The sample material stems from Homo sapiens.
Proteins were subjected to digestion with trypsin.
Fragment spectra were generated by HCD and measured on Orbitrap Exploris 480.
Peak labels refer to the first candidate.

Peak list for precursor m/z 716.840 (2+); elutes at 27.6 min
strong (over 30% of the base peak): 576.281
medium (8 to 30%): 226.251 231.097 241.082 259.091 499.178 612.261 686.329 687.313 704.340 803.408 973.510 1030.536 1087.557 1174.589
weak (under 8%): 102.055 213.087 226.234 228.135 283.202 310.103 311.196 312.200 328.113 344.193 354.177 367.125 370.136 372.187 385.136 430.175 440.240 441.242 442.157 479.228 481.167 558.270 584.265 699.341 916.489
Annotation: {"479.228": "y5", "576.281": "y6", "704.340": "y7", "803.408": "y8", "916.489": "y9", "973.510": "y10", "1030.536": "y11", "1087.557": "y12", "1174.589": "y13", "259.091": "b2", "558.270": "y6-18", "686.329": "y7-18", "687.313": "y7-17", "241.082": "b2-18", "328.113": "b3-18", "385.136": "b4-18", "442.157": "b5-18", "499.178": "b6-18", "612.261": "b7-18", "102.055": "a1", "231.097": "a2", "228.135": "internal-VQ", "430.175": "internal-PGGSM"}
Peptide candidates:
1. EESGGGLVQPGGSMK | 99%
PTMs: none
Molecular formula: C58H97N17O23S
Calculated mass: 1431.6664 Da
Cleavages seen: 9 of 14
Precursor neutral mass: 1431.665 Da
Termini: one end was not made by the enzyme
Order not fixed by the main ion series: G11-K15